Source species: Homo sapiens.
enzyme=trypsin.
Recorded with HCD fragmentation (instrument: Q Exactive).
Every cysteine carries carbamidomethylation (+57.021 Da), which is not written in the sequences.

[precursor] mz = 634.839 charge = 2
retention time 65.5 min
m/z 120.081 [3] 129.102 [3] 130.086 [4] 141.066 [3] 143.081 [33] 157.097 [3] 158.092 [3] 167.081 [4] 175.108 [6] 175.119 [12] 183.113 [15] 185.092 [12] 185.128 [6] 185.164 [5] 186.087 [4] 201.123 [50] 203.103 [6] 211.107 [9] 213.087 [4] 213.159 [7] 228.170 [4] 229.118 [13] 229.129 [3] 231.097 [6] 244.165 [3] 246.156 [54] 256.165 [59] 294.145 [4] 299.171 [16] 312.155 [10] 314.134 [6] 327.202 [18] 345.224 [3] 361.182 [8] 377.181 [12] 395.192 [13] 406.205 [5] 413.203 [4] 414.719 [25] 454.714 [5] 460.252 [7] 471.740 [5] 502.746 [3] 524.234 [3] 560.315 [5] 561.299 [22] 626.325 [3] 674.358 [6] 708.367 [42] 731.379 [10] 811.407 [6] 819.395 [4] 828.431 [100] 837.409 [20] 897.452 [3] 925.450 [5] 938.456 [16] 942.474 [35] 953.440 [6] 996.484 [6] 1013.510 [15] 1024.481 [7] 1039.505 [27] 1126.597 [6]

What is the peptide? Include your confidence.
[Carbamyl]-VLANPGNSQVAR
ID confidence: probable
Not ruled out: none in contention

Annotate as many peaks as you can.
b1 143.081, y1-NH3 158.092, y1 175.119, internal LA 185.128, internal AN 186.087, a2 228.170, y2-NH3 229.129, y2 246.156, b2 256.165, internal LAN 299.171, b3 327.202, y3 345.224, y8-NH3++ 406.205, y8++ 414.719, y9++ 471.740, y5 560.315, precursor-NH3++ 626.325, y6 674.358, y7 731.379, y8-NH3 811.407, y8 828.431, y9-NH3 925.450, y9 942.474, y10-NH3 996.484, y10 1013.510, y11 1126.597

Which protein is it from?
Importin subunit beta-1 (KPNB1, Q14974), residues 43 to 54.

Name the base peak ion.
At m/z 828.431 the ion is y8, which denotes the last 8 residues (PGNSQVAR), charge 1+.

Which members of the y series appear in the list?
y1, y2, y3, y5, y6, y7, y8, y9, y10 and y11.